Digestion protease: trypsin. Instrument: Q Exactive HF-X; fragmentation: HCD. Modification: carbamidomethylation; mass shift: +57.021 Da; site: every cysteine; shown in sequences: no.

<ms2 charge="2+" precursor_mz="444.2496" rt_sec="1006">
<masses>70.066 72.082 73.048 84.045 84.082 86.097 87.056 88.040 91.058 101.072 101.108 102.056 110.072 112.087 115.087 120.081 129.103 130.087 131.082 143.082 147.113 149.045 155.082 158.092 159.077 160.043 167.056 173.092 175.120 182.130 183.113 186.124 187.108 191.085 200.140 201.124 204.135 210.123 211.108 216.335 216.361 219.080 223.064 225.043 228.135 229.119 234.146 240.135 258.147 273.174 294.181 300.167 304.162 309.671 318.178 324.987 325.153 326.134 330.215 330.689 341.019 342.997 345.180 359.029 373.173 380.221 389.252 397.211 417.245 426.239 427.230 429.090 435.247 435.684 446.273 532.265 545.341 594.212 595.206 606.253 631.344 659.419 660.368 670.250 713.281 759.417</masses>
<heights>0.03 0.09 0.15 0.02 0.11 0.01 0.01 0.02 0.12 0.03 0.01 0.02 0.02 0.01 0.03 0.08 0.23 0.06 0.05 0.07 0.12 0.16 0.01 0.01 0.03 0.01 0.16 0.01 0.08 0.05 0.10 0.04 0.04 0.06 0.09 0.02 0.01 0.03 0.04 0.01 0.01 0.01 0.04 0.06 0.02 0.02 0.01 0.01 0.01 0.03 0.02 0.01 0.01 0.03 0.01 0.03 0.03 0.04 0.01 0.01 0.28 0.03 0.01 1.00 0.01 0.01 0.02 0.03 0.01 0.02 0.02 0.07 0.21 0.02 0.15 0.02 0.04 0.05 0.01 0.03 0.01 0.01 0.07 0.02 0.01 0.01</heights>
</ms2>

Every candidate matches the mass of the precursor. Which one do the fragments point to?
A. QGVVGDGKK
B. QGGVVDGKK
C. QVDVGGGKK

Best fit: C
b and y ion matches: 2 for A, 2 for B and 9 for C.

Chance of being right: 0.98
Interpreted peaks:
129.103: y1-H2O
435.247: prec-H2O^2
446.273: y5
147.113: y1
84.082: immonium K-NH3
72.082: immonium V
200.140: a2
660.368: y7
130.087: y1-NH3
326.134: b3-NH3
211.108: b2-NH3
545.341: y6
210.123: b2-H2O
325.153: b3-H2O
101.072: a1
273.174: y6^2
228.135: b2
84.045: immonium Q-NH3
389.252: y4
88.040: immonium D
101.108: immonium K
330.689: y7^2
300.167: int GGGK
380.221: y8^2